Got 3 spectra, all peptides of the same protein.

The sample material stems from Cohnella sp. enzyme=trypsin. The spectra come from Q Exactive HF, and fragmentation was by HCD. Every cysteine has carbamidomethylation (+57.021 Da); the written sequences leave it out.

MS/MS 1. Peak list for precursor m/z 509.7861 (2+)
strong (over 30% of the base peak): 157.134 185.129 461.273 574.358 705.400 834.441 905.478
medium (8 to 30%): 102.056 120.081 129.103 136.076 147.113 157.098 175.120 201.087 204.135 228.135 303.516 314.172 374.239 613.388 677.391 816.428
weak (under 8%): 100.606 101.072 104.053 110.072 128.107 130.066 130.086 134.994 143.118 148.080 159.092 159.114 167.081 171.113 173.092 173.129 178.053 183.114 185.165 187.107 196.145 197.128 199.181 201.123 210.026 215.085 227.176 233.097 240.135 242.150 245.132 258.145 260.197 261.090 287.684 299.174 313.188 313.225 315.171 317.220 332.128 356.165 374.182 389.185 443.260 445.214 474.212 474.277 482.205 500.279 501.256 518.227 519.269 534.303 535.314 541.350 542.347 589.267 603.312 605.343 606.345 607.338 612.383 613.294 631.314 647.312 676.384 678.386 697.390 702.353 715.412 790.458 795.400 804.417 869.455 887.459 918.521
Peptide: IAEMLSGLGK
Conf.: 99%
Assignments: 147.113 is y1+, 204.135 is y2+, 317.220 is y3+, 374.239 is y4+, 461.273 is y5+, 574.358 is y6+, 287.684 is y6++, 705.400 is y7+, 834.441 is y8+, 905.478 is y9+, 185.129 is b2+, 314.172 is b3+, 445.214 is b4+, 702.353 is b7+, 129.103 is y1-H2O+, 130.086 is y1-NH3+, 187.107 is y2-NH3+, 443.260 is y5-H2O+, 816.428 is y8-H2O+, 157.134 is a2+, 143.118 is internal GL-CO, 171.113 is internal GL, 173.092 is internal AE-CO, 173.129 is internal LS-CO, 183.114 is internal LS-H2O, 201.087 is internal AE, 201.123 is internal LS, 228.135 is internal GLG, 233.097 is internal EM-CO, 240.135 is internal LSG-H2O, 245.132 is internal ML, 258.145 is internal LSG, 261.090 is internal EM, 332.128 is internal AEM, 389.185 is internal MLSG, 102.056 is imm(E), 104.053 is imm(M)

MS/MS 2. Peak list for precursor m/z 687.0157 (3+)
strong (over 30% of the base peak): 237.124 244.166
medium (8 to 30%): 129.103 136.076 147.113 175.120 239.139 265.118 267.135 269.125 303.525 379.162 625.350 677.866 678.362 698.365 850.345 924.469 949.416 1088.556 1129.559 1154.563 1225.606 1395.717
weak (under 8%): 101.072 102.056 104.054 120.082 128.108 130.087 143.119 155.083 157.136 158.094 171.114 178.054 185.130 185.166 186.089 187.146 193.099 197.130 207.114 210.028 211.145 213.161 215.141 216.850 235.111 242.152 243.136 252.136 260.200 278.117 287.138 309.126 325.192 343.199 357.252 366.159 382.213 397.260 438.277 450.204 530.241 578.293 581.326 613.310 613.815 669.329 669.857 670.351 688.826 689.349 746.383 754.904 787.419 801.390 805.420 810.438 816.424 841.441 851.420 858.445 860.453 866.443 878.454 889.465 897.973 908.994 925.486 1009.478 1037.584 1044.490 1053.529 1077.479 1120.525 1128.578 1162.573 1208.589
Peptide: TYNATIGIATENGQPMHLK
Conf.: 99%
Assignments: 147.113 is y1+, 260.200 is y2+, 397.260 is y3+, 625.350 is y5+, 810.438 is y7+, 924.469 is y8+, 1053.529 is y9+, 1154.563 is y10+, 1225.606 is y11+, 613.310 is y11++, 669.857 is y12++, 1395.717 is y13+, 698.365 is y13++, 754.904 is y14++, 805.420 is y15++, 897.973 is y17++, 265.118 is b2+, 379.162 is b3+, 450.204 is b4+, 129.103 is y1-H2O+, 130.087 is y1-NH3+, 1208.589 is y11-NH3+, 689.349 is y13-H2O++, 746.383 is y14-NH3++, 889.465 is y17-NH3++, 816.424 is b8-H2O+, 237.124 is a2+, 143.119 is internal IG-CO, 157.136 is internal IA-CO, 158.094 is internal NA-CO, 171.114 is internal IG, 185.130 is internal IA, 186.089 is internal NA, 187.146 is internal TI-CO, 197.130 is internal TI-H2O, 215.141 is internal TI, 242.152 is internal GIA, 269.125 is internal NAT-H2O, 278.117 is internal YN, 287.138 is internal NAT, 343.199 is internal ATIG, 101.072 is imm(Q), 102.056 is imm(E), 104.054 is imm(M), 136.076 is imm(Y), 613.815 is y11++ isotope

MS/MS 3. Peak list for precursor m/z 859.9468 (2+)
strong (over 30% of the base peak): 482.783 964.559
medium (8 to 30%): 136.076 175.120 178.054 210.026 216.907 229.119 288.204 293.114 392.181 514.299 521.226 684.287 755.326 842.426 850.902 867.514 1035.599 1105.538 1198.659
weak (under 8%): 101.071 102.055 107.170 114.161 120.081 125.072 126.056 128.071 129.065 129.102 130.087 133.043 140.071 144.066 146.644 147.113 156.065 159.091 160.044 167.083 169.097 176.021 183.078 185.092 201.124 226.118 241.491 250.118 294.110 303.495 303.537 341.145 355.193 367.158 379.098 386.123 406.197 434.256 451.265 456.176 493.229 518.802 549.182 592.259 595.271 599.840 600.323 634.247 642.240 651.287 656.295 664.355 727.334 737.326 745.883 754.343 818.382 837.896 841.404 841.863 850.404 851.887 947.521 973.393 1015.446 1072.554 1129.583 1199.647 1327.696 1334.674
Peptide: DIYEYAPPAGKPELR
Conf.: 99%
Assignments: 175.120 is y1+, 288.204 is y2+, 514.299 is y4+, 867.514 is y8+, 434.256 is y8++, 964.559 is y9+, 482.783 is y9++, 1035.599 is y10+, 1198.659 is y11+, 599.840 is y11++, 1327.696 is y12+, 664.355 is y12++, 745.883 is y13++, 229.119 is b2+, 392.181 is b3+, 521.226 is b4+, 684.287 is b5+, 755.326 is b6+, 201.124 is a2+, 493.229 is a4+, 656.295 is a5+, 727.334 is a6+, 101.071 is internal AG-CO, 129.065 is internal AG, 169.097 is internal AP, 226.118 is internal PAG, 293.114 is internal YE, 406.197 is internal IYE, 451.265 is internal PPAGK, 456.176 is internal YEY, 102.055 is imm(E), 136.076 is imm(Y)

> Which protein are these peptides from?
Aminotransferase class I/II-fold pyridoxal phosphate-dependent enzyme (KB449_05360, A0ABT6TDI4, Cohnella hashimotonis).

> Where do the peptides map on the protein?
IAEMLSGLGK (19-28), TYNATIGIATENGQPMHLK (50-68), DIYEYAPPAGKPELR (81-95).

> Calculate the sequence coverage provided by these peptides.
Residue count: 44 covered of 437 total (10%).